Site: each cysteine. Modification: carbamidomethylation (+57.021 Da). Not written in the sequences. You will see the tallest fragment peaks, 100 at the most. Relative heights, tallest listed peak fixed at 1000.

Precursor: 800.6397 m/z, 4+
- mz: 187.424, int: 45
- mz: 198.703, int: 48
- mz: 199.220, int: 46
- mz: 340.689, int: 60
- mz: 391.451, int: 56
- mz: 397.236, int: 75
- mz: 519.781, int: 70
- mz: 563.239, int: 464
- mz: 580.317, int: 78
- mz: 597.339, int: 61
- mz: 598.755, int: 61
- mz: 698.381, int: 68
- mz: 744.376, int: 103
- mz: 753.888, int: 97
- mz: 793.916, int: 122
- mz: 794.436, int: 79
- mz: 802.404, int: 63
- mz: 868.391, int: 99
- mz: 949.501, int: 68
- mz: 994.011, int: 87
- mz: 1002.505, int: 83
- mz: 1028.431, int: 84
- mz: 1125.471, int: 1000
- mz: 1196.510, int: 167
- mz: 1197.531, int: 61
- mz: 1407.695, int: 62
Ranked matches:
1. QAGINITLSSASFNTVITNAAPCTSSQASCK	low
Matched peaks:
ion	m/z
y10	1125.47
y10^2	563.24
y11	1196.51
y8	868.39
y9	1028.43
b8-NH3	794.44
b6-NH3	580.32
b7	698.38
b6	597.34
y11^2	598.76

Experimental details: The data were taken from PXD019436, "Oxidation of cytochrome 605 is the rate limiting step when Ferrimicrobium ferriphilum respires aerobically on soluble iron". The analysed material came from Ferrimicrobium acidiphilum DSM 19497. Sample details: strain: DSM 19497; material: cells. Digestion: trypsin. Data were collected with HCD fragmentation on Orbitrap Fusion.